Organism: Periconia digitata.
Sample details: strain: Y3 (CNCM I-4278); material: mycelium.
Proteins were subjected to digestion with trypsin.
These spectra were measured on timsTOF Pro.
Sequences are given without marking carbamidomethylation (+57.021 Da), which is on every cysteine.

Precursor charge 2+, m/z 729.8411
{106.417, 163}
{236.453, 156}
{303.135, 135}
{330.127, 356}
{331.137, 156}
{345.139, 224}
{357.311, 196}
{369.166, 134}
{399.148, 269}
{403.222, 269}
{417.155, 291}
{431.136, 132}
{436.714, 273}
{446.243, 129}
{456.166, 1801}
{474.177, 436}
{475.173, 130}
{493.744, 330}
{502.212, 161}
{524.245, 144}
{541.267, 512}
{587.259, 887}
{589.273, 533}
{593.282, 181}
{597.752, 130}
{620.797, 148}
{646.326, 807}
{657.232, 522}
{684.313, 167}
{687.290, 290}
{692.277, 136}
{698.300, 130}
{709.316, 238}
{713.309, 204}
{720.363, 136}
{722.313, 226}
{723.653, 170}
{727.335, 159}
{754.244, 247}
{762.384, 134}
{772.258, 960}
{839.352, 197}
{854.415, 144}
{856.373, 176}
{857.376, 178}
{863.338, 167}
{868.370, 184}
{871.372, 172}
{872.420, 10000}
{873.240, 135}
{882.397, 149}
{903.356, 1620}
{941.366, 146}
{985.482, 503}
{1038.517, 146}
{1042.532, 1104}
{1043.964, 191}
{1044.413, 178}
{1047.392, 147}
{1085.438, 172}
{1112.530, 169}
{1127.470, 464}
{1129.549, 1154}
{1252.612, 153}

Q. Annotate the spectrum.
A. y7 at 872.42, b5-H2O at 456.17, y10 at 1129.55, y9 at 1042.53, b6 at 587.26, y5 at 646.33, y8 at 985.48, b5 at 474.18, b3 at 330.13, b4 at 417.16, y7++ at 436.71, b4-H2O at 399.15, y3 at 403.22, AESG internal at 345.14, y10-NH3 at 1112.53, b7 at 684.31, y11-H2O++ at 620.80, y7-H2O at 854.42

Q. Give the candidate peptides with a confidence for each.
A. [+42.0106]-SAESGLPEGWEVR
Probability: 0.99

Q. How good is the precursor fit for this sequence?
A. The theoretical value, m/z 729.8466, yields a relative error of -7.6 ppm.

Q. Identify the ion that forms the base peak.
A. The annotation at m/z 872.420 is y7, which stands for the last 7 residues (PEGWEVR), charge 1+.